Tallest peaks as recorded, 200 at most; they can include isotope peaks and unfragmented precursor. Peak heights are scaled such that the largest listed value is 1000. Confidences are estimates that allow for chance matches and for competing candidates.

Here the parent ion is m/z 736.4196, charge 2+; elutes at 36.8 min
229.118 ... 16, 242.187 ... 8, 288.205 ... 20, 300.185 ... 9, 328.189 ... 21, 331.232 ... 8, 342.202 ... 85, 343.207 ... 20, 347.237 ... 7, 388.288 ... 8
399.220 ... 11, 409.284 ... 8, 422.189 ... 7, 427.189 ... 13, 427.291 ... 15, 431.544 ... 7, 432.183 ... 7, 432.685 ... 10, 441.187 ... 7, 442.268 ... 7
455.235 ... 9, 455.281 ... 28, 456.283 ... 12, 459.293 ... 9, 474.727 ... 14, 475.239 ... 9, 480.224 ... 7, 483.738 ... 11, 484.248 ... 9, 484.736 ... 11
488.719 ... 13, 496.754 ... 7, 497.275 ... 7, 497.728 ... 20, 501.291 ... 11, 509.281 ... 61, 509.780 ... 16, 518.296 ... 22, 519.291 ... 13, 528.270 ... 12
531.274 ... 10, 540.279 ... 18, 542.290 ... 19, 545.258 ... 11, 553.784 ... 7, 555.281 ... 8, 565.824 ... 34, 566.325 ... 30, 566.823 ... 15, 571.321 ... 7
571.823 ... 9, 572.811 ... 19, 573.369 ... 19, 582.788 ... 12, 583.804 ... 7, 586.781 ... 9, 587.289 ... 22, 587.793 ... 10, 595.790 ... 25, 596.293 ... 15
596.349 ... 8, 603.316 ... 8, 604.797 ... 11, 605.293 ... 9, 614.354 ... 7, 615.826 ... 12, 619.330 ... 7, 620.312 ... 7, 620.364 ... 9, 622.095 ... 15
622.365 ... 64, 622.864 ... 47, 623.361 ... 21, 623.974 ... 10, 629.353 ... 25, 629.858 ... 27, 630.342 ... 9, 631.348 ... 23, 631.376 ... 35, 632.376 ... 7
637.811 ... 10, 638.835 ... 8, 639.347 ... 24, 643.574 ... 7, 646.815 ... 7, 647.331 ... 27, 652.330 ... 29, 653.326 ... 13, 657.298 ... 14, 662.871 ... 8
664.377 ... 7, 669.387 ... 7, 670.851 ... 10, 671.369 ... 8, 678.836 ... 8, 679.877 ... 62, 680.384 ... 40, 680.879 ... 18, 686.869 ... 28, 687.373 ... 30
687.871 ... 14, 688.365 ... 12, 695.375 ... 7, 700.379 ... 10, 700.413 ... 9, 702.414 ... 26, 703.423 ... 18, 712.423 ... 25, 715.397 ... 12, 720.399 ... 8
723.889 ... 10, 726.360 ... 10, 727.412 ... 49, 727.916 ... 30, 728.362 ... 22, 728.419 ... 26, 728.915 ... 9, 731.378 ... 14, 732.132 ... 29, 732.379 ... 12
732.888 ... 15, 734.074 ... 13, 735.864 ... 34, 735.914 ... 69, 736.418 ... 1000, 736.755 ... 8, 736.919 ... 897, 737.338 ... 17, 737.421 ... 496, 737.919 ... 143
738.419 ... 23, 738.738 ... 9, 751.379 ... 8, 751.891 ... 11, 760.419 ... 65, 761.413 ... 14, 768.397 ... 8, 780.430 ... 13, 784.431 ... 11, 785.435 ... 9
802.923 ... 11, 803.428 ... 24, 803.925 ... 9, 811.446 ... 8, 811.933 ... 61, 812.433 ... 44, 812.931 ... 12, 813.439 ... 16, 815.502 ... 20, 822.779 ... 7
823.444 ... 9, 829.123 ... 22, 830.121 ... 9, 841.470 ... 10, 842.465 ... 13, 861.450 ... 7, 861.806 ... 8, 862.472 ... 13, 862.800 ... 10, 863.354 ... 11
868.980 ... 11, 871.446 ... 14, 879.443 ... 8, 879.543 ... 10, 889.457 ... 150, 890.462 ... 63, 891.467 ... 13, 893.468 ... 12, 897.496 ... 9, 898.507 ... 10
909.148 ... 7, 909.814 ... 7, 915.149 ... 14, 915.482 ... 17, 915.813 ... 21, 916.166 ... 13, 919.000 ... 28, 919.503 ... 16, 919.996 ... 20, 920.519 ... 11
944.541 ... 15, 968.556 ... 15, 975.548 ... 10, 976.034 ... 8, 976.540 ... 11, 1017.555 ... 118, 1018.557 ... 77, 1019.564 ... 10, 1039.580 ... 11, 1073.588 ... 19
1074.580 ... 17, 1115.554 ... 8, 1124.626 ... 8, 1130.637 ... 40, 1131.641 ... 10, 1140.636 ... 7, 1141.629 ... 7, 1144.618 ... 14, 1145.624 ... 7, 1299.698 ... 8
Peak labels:
- 736.418: p++
- 736.919: p++ isotope
- 737.421: p++ 2nd isotope
- 889.457: y7
- 737.919: p++ 3rd isotope
- 1017.555: y8
- 342.202: b3
- 1018.557: y8 isotope
- 760.419: y6
- 622.365: y10++
- 890.462: y7 isotope
- 679.877: y11++
- 509.281: y8++
- 727.412: p-H2O++
- 622.864: y10++ isotope
- 680.384: y11++ isotope
- 1130.637: y9
- 631.376: y5
- 565.824: y9++
- 566.325: y9++ isotope
- 727.916: p-H2O++ isotope
- 455.281: b4
- 728.419: p-H2O++ 2nd isotope
- 712.423: b6
- 518.296: y4
- 623.361: y10++ 2nd isotope
- 343.207: b3 isotope
- 288.205: y2
- 229.118: b2
- 509.780: y8++ isotope
- 427.291: a4
- 566.823: y9++ 2nd isotope
- 871.446: y7-H2O
- 891.467: y7 2nd isotope
- 519.291: b9-H2O++
- 456.283: b4 isotope
- 841.470: b7
- 1019.564: y8 2nd isotope
- 1131.641: y9 isotope
- 728.915: p-H2O++ 3rd isotope
- 242.187: IK internal
- 671.369: y11-NH3++
- 632.376: y5 isotope
- 614.354: y5-NH3
Ranking: {"IDLIKEELTEIR": "99%"}
Modified residues: none | Elemental formula: C65H114N16O22 | Precursor error: -3.2 ppm | Matched intensity: 65% | Backbone bonds with an ion: 9 of 11 | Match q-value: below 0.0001 | Measured neutral mass: 1470.825 Da | Order not shown by the fragments: T9-E10, I11-R12

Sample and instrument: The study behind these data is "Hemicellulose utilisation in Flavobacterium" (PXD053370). The biological material was derived from Flavobacterium sp. F52. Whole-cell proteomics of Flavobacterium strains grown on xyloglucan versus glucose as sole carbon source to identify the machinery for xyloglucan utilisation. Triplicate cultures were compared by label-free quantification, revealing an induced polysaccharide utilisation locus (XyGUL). Sample details: strain: DSM2064 (UW101); material: whole cells; medium: minimal A medium with glucose. Protease for the digest: trypsin. The data come from Orbitrap Fusion.